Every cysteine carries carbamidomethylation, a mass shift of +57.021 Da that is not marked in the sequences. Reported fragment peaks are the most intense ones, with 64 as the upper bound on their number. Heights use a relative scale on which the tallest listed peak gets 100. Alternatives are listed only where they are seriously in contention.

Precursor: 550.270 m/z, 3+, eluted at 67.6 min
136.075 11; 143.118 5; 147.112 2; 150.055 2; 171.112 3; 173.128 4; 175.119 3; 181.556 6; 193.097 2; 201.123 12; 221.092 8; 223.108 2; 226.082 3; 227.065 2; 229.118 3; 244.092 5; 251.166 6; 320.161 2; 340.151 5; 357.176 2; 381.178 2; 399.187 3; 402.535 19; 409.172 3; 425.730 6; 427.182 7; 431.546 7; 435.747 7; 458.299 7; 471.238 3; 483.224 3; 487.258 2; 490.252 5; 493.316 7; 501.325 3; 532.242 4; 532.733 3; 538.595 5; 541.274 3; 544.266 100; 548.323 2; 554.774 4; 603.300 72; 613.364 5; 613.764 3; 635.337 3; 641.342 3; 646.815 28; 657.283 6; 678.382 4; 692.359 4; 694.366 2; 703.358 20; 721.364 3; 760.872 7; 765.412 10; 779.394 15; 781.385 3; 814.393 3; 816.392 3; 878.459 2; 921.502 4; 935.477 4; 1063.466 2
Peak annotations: immonium Y at 136.075 | int LG-CO at 143.118 | int LG at 171.112 | int LS-CO at 173.128 | y1 at 175.119 | int LS at 201.123 | b2-H2O at 226.082 | b2-NH3 at 227.065 | int DL at 229.118 | b2 at 244.092 | y4(2+) at 251.166 | b3-NH3 at 340.151 | b3 at 357.176 | y7(2+) at 425.730 | b4-NH3 at 427.182 | y11(3+) at 431.546 | y8(2+) at 490.252 | y4 at 501.325 | precursor-H2O(3+) at 544.266 | y9(2+) at 554.774 | y10(2+) at 603.300 | y11(2+) at 646.815 | y12(2+) at 703.358 | y13(2+) at 760.872
Top hit: QDLSPEEAYDLGRR, probability 99%
Modifications: none | Chemical formula: C69H109N21O26 | Calculated mass: 1647.7853 Da | Share of listed intensity explained: 65% | Cleavages seen: 9 of 13 | Source protein: Proteasome subunit beta type-8 (Psmb8, P28063) | Location: 217-230 | Protein's organism: Mus musculus | Neutral mass: 1647.788 Da

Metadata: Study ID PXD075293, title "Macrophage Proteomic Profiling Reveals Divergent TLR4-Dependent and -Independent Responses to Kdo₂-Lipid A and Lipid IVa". Organism of origin: Mus musculus. Sample conditions: strain: immortalized bone-marrow-derived macrophages (iBMDM); material: cells; genotype: wild type; treatment: Pam3CSK4 priming then transfected Kdo2-lipid A (double stimulation); time: 6 h priming then 24 h transfection. The digestion used trypsin. Spectra were acquired by HCD fragmentation; the instrument was LTQ Orbitrap Elite.